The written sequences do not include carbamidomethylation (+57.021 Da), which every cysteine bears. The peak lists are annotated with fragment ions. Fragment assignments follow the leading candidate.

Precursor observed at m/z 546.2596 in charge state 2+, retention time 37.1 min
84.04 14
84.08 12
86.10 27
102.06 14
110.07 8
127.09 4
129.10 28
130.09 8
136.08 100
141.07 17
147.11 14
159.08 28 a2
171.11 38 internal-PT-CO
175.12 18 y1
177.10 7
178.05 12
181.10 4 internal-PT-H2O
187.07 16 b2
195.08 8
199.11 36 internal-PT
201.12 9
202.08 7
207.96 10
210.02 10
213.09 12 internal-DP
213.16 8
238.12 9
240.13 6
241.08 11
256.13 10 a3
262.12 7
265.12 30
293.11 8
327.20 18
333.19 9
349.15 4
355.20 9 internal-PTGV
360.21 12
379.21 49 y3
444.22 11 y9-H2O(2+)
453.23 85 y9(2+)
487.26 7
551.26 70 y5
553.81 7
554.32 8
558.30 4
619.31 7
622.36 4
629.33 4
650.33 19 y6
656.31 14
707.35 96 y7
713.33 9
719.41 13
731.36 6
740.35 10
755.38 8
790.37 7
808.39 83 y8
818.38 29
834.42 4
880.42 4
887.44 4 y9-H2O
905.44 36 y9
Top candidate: ADPTGVGDGFR (99%)
Modifications: none | Calculated monoisotopic mass: 1090.5043 Da | Explained intensity: 52% | Bonds covered: 7 of 10 | Species: Amycolatopsis mediterranei | Observed mass: 1090.505 Da | Stretches of unproven order: A1-D2, G7-D8, G9-F10
Looks chimeric with: AYNLAAPASGR (2+, m/z 545.79): 349.15 b3, 487.26 y5, 558.30 y6, 629.33 y7

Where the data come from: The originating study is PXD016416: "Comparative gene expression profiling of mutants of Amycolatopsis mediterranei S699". This sample is of Amycolatopsis mediterranei S699 origin. Conditions of this sample: material: cells. The protease here was trypsin. Instrument: Q Exactive.